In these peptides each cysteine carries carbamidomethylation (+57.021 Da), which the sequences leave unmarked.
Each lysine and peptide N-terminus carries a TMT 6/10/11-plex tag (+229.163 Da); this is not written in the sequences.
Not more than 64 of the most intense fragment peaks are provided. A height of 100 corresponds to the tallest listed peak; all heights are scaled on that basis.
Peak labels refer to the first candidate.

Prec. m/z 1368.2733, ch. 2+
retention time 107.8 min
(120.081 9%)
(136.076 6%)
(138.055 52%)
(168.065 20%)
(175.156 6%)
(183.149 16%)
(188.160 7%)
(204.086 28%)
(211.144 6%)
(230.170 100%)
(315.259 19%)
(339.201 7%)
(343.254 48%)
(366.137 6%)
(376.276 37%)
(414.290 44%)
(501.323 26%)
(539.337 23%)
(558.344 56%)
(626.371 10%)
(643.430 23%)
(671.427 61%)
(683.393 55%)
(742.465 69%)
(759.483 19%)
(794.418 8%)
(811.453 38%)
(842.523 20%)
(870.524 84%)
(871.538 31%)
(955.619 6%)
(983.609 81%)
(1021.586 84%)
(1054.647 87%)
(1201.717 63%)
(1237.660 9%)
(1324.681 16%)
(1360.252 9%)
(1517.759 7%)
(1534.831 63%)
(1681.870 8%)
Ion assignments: y1+ = 376.276, y2+ = 539.337, y3+ = 626.371, y4+ = 683.393, y5+ = 811.453, y7+ = 1021.586, y9+ = 1237.660, y10+ = 1324.681, y12+ = 1534.831, b1+ = 343.254, b2+ = 414.290, b3+ = 501.323, b4+ = 558.344, b5+ = 671.427, b6+ = 742.465, b7+ = 870.524, b8+ = 983.609, b9+ = 1054.647, b10+ = 1201.717, y5-NH3+ = 794.418, a1+ = 315.259, a5+ = 643.430, a8+ = 955.619, int PL-CO = 183.149, int PL = 211.144, int PIQ = 339.201, imm. F = 120.081, imm. Y = 136.076, intact tag = 230.170
Top candidate: LASGLAQLAFPLSSEPIQGSYK, almost certain, 99%
Theoretical neutral mass: 2734.5311 Da
Explained intensity: 84%
Protein: Alpha-2-macroglobulin (A2M, A0ABI7YCN6)
Position in protein: 172-193
Organism: Felis catus
Observed mass: 2734.532 Da

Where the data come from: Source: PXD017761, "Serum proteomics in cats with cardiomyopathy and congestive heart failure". The biological source of the sample is Felis catus. The sample: material: serum. Protease: trypsin. MS/MS acquired on Q Exactive.